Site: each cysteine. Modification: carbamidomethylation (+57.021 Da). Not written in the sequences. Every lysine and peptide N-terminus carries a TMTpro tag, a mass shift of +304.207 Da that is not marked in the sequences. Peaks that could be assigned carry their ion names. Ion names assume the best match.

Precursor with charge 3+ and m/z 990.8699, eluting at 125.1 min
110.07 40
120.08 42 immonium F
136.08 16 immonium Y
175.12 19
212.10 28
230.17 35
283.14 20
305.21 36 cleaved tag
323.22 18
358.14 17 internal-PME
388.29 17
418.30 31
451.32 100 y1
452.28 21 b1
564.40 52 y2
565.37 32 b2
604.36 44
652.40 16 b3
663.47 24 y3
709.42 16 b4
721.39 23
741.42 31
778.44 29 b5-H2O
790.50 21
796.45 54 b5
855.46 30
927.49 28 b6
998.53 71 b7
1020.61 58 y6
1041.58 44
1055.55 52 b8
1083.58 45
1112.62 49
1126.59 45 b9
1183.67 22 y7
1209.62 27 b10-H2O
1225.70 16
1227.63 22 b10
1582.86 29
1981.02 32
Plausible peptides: {"FISGSMAGATAQTFIYPMEVLK": 0.99}
Modified residues: only the fixed ones; Molecular formula: C124[13C]14H218N26[15N]4O37S2; Theoretical neutral mass: 2969.5892 Da; Intensity explained: 58%; From protein: Mitochondrial adenyl nucleotide antiporter SLC25A24 (Slc25a24, Q8BMD8); Position in protein: 290-311; Protein's organism: Mus musculus; Measured neutral mass: 2969.588 Da; Residues whose order the peaks leave open: A11-I15, P17-E19

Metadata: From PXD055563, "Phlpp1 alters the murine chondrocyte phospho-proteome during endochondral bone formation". Taxon: Mus musculus. Conditions of this sample: material: chondrocytes; extract: total protein (unenriched); fraction: 08. Proteins were subjected to digestion with trypsin. Spectrometer: Orbitrap Fusion Lumos.